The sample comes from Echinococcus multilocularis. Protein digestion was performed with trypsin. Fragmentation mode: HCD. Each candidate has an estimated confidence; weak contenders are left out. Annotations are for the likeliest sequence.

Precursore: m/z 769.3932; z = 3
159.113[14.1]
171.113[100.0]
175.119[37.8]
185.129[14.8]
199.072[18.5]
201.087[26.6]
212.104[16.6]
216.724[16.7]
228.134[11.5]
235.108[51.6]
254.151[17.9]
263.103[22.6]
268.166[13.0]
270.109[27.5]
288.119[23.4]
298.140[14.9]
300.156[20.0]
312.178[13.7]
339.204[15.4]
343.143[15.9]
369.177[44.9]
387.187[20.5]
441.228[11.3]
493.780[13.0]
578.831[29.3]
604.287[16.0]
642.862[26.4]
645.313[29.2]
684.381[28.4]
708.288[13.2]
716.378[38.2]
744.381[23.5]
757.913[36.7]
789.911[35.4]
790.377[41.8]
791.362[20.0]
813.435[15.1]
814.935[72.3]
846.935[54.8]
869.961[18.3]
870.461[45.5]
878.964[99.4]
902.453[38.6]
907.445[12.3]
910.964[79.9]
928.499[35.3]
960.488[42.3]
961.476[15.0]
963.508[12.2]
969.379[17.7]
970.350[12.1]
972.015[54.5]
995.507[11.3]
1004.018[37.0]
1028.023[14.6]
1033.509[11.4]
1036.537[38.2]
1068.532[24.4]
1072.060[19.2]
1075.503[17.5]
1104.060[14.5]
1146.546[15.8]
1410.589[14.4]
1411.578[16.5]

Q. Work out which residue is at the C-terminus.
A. R = arginine.

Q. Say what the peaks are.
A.
y1	175.119
y10^2+	493.780
y12^2+	578.831
y13^2+	642.862
y14^2+	716.378
y15^2+	789.911
y16^2+	846.935
y17^2+	910.964
y19^2+	1004.018
y20^2+	1068.532
y21^2+	1104.060
b2	171.113
b3	300.156
b4	387.187
y8-NH3	813.435
y14-CH4SO^2+	684.381
y15-CH4SO^2+	757.913
y16-CH4SO^2+	814.935
y17-CH4SO^2+	878.964
y17-NH3^2+	902.453
y19-CH4SO^2+	972.015
y19-NH3^2+	995.507
y20-CH4SO^2+	1036.537
y21-CH4SO^2+	1072.060
b4-H2O	369.177
GLG internal	228.134
AES-H2O internal	270.109
AES internal	288.119

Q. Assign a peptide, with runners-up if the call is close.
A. VAESVQNFM(+15.99)QGLGVASGAVNRR 99%

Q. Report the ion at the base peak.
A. For m/z 171.113, the assignment is b2: the first 2 residues (VA), charge 1+.